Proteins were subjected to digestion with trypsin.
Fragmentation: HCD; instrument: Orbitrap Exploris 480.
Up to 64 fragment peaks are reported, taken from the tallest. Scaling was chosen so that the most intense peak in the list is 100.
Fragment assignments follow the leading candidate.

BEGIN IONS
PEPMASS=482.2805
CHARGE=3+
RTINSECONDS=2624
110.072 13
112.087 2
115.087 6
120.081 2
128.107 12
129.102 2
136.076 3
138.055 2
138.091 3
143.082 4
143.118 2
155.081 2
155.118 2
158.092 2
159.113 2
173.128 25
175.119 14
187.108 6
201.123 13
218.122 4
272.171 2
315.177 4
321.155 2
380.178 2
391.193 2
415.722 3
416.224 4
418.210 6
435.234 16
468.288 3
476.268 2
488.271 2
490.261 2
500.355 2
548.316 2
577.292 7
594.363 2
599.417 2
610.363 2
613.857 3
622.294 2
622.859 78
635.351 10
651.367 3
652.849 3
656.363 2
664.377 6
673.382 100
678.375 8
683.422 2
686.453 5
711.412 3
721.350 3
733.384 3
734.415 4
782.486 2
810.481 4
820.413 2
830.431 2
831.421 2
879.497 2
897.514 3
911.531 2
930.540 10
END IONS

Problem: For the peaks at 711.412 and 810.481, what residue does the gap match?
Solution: A difference of 99.069 is observed; it matches valine (V), residue mass 99.068.

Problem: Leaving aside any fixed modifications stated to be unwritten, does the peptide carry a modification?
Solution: None.

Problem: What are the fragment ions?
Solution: 175.119 (y1+ +R) | 435.234 (y3+ +PY) | 218.122 (y3++) | 548.316 (y4+ +L) | 635.351 (y5+ +S) | 734.415 (y6+ +V) | 930.540 (y8+ +PV) | 622.859 (y11++ +GTR) | 673.382 (y12++ +T) | 201.123 (b2+ +VT) | 711.412 (b7+) | 810.481 (b8+ +V) | 897.514 (b9+ +S) | 158.092 (y1-NH3+) | 321.155 (y2-NH3+) | 418.210 (y3-NH3+) | 613.857 (y11-H2O++) | 664.377 (y12-H2O++) | 879.497 (b9-H2O+) | 173.128 (a2+) | 683.422 (a7+) | 782.486 (a8+) | 159.113 (internal-VS-CO) | 187.108 (internal-VS) | 315.177 (internal-GTR) | 416.224 (internal-TGTR) | 112.087 (Imm-R-NH3) | 136.076 (Imm-Y)

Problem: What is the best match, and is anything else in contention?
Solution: VTGTRPVVSLPYR - confident, 99%